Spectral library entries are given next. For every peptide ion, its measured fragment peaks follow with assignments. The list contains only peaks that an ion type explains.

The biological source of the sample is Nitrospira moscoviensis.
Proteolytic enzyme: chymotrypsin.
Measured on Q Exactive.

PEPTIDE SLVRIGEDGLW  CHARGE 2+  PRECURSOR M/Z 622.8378
> 86.097 (1000) <imm(L/I)>
> 102.056 (62) <imm(E)>
> 143.118 (55) <int IG-CO>
> 159.077 (26) <int GE-CO>
> 159.092 (375) <imm(W)>
> 171.113 (25) <int IG>
> 173.129 (304) <a2>
> 187.072 (32) <int GE>
> 187.088 (27) <y1-H2O>
> 201.124 (144) <b2>
> 205.098 (906) <y1>
> 286.141 (24) <int DGL>
> 318.182 (63) <y2>
> 439.269 (25) <b4-NH3>
> 456.295 (110) <b4>
> 755.444 (69) <b7>
> 870.469 (295) <b8>
> 899.497 (33) <a9>
> 927.490 (519) <b9>
> 945.478 (46) <y8>
> 1012.580 (693) <a10>
> 1040.574 (287) <b10>
> 1044.553 (52) <y9>
P(correct): 99%

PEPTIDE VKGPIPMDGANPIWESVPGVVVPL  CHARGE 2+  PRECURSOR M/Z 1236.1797
> 211.145 (62) <b2-NH3>
> 228.171 (54) <b2>
> 229.155 (973) <y2>
> 254.150 (880) <int VPG>
> 268.167 (55) <b3-NH3>
> 325.189 (37) <int NPI>
> 328.224 (97) <y3>
> 344.128 (99) <int PMD>
> 353.219 (1000) <int VPGV>
> 385.151 (136) <int WES-H2O>
> 396.262 (166) <int KGPI>
> 397.222 (50) <int PIW>
> 403.160 (48) <int WES>
> 452.288 (640) <int PGVVV>
> 472.185 (58) <int PMDGA>
> 495.329 (146) <b5>
> 526.269 (120) <int PIWE>
> 586.230 (240) <int PMDGAN>
> 680.438 (104) <y7>
> 803.408 (37) <b15++>
> 837.927 (50) <b16-H2O++>
> 838.449 (150) <b8>
> 966.504 (35) <b10>
> 1063.525 (65) <b11-NH3>
> 1080.556 (213) <b11>
> 1290.694 (213) <b13>
> 1476.771 (54) <b14>
> 1605.816 (44) <b15>
> 1674.819 (40) <b16-H2O>
> 1692.861 (47) <b16>
> 1773.917 (76) <b17-H2O>
> 1791.916 (218) <b17>
P(correct): 99%

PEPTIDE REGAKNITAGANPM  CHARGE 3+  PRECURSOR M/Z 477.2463
> 101.072 (43) <int GA-CO>
> 129.066 (79) <int GA>
> 145.097 (93) <int TA-CO>
> 150.058 (41) <y1>
> 155.082 (54) <int TA-H2O>
> 173.092 (90) <int TA>
> 186.088 (36) <int AN>
> 200.103 (26) <int AGA>
> 200.140 (63) <int AK>
> 212.103 (24) <int NP>
> 228.135 (31) <int NI>
> 230.114 (64) <int TAG>
> 243.109 (61) <int GAN>
> 247.112 (1000) <y2>
> 301.151 (24) <int TAGA>
> 314.146 (31) <int AGAN>
> 319.672 (35) <b6-H2O++>
> 320.164 (40) <b6-NH3++>
> 328.678 (43) <b6++>
> 385.220 (30) <b7++>
> 386.215 (38) <a4>
> 414.209 (83) <b4>
> 426.739 (58) <b8-H2O++>
> 435.747 (35) <b8++>
> 462.257 (43) <b9-H2O++>
> 462.753 (34) <b9-NH3++>
> 471.263 (54) <b9++>
> 490.768 (37) <b10-H2O++>
> 491.264 (35) <b10-NH3++>
> 499.773 (57) <b10++>
> 526.286 (40) <b11-H2O++>
> 526.781 (43) <b11-NH3++>
> 535.292 (69) <b11++>
> 542.306 (109) <b5>
> 583.804 (28) <b12-NH3++>
> 592.314 (87) <b12++>
> 656.349 (85) <b6>
> 741.439 (69) <a7>
> 769.434 (64) <b7>
> 852.473 (32) <b8-H2O>
> 870.482 (34) <b8>
P(correct): 99%